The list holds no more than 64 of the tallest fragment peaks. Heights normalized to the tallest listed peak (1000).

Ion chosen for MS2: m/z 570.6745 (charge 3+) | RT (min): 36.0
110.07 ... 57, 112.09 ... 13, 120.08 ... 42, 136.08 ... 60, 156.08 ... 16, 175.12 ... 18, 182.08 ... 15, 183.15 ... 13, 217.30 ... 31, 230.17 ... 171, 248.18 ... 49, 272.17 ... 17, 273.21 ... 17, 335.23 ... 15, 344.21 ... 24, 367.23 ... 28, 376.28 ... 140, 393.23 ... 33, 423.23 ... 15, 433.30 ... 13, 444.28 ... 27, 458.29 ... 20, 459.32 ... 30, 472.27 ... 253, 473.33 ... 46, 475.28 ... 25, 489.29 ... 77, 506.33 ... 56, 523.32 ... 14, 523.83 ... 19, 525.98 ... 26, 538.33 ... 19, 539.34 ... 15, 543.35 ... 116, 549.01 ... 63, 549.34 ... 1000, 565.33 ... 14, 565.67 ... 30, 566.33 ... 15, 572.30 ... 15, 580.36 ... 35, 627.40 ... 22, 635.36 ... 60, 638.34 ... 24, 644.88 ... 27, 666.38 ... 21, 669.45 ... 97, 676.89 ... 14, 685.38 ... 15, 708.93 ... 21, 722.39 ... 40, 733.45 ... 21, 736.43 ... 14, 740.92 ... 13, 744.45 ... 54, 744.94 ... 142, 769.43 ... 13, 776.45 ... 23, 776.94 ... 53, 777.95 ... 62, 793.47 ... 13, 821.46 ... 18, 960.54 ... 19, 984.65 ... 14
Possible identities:
1. (tmt)-YLESVRPLM(ox)K(tmt) [almost certain]
Calculated mass: 1708.9952 Da
Explained intensity: 55%
Bond coverage: 8 of 9
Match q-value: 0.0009
Species: Rattus norvegicus
Stretches of unproven order: P7-L8
Peak identities:
110.07 ... 57 (?), 112.09 ... 13 (immonium R-NH3), 120.08 ... 42 (?), 136.08 ... 60 (immonium Y), 156.08 ... 16 (?), 175.12 ... 18 (?), 182.08 ... 15 (?), 183.15 ... 13 (?), 217.30 ... 31 (?), 230.17 ... 171 (intact tag), 248.18 ... 49 (?), 272.17 ... 17 (?), 273.21 ... 17 (?), 335.23 ... 15 (y4-CH4SO++), 344.21 ... 24 (?), 367.23 ... 28 (y4++), 376.28 ... 140 (y1), 393.23 ... 33 (b1), 423.23 ... 15 (?), 433.30 ... 13 (?), 444.28 ... 27 (?), 458.29 ... 20 (?), 459.32 ... 30 (y2-CH4SO), 472.27 ... 253 (?), 473.33 ... 46 (?), 475.28 ... 25 (?), 489.29 ... 77 (b6++), 506.33 ... 56 (b2), 523.32 ... 14 (y2), 523.83 ... 19 (?), 525.98 ... 26 (?), 538.33 ... 19 (y7++), 539.34 ... 15 (?), 543.35 ... 116 (?), 549.01 ... 63 (?), 549.34 ... 1000 (precursor-CH4SO+++), 565.33 ... 14 (?), 565.67 ... 30 (?), 566.33 ... 15 (?), 572.30 ... 15 (?), 580.36 ... 35 (?), 627.40 ... 22 (?), 635.36 ... 60 (b3), 638.34 ... 24 (?), 644.88 ... 27 (?), 666.38 ... 21 (?), 669.45 ... 97 (y4-CH4SO), 676.89 ... 14 (?), 685.38 ... 15 (?), 708.93 ... 21 (?), 722.39 ... 40 (b4), 733.45 ... 21 (y4), 736.43 ... 14 (?), 740.92 ... 13 (?), 744.45 ... 54 (?), 744.94 ... 142 (?), 769.43 ... 13 (?), 776.45 ... 23 (?), 776.94 ... 53 (?), 777.95 ... 62 (?), 793.47 ... 13 (a5), 821.46 ... 18 (b5), 960.54 ... 19 (b6-NH3), 984.65 ... 14 (?)

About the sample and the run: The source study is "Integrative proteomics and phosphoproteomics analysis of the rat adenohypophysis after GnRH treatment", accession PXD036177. The biological material was derived from Rattus norvegicus. Sample details: material: adenohypophysis; multiplexed conditions: negative control and GnRH (gonadorelin) treated. Protease: trypsin. Instrument: Q Exactive HF, HCD.